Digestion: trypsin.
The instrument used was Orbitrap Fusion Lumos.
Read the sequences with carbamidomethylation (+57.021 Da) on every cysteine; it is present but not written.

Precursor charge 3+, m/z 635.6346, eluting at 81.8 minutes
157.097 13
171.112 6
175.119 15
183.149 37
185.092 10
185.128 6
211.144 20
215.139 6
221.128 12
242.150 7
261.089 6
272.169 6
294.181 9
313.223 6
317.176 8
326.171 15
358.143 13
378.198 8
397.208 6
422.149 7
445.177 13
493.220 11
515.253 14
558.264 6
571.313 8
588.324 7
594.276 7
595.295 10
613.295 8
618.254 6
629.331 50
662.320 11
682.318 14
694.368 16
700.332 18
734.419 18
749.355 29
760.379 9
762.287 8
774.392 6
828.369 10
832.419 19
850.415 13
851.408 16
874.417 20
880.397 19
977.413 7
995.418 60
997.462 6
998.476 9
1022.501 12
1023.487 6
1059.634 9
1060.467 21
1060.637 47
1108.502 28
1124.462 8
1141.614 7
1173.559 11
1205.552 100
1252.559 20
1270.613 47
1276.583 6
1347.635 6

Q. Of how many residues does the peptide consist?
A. It has 18 residues.

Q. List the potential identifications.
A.
1) SPMEIAAPLDMSFHSGSK: 99%

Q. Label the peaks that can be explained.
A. {"a2": 157.10, "b2": 185.09, "int PLD": 326.17, "int PME": 358.14, "y4": 378.20, "int APLD": 397.21, "b4": 445.18, "y5": 515.25, "b5": 558.26, "y11-H2O++": 594.28, "int PMEIAA": 613.30, "y6": 662.32, "b7-H2O": 682.32, "b7": 700.33, "y7": 749.36, "y8": 880.40, "y9-H2O": 977.41, "y9": 995.42, "y10": 1108.50, "y11": 1205.55, "y12": 1276.58, "y13": 1347.64}

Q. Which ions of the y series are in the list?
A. y4, y5, y6, y7, y8, y9, y10, y11, y12 and y13.

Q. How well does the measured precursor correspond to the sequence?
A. By calculation the m/z is 635.6342, which means an error of +0.6 ppm.